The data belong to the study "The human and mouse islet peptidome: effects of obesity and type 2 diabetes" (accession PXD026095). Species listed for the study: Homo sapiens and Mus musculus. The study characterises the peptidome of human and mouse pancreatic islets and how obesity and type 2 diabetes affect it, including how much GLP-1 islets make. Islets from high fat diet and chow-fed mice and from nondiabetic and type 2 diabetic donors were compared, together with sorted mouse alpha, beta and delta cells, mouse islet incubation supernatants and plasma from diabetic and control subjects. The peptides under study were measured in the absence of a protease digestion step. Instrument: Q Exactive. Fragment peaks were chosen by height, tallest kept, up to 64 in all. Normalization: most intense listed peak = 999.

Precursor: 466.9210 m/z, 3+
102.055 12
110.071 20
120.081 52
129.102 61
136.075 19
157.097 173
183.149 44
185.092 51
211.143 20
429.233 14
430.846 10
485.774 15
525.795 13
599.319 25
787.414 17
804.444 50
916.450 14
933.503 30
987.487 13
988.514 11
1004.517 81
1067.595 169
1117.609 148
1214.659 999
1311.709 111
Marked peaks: 804.444 y7; 1004.517 y9 +AE; 1117.609 y10 +L; 1214.659 y11 +P; 1311.709 y12 +P; 185.092 b2 +SP; 787.414 y7-NH3; 916.450 y8-NH3; 987.487 y9-NH3; 599.319 y11-NH3^2+; 157.097 a2; 183.149 int. PL-CO; 211.143 int. PL; 102.055 imm. E; 120.081 imm. F
Candidate: SPPLAETGAPRRF
Estimated confidence: 99%
Competing matches: none in contention
Formula: C62H99N19O18
Theoretical neutral mass: 1397.7415 Da
Precursor mass error: -0.3 ppm
Matched intensity: 83%
Bonds covered: 5 of 12
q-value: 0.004
Protein's organism: Homo sapiens
Stretches of unproven order: A5-E6, T7-F13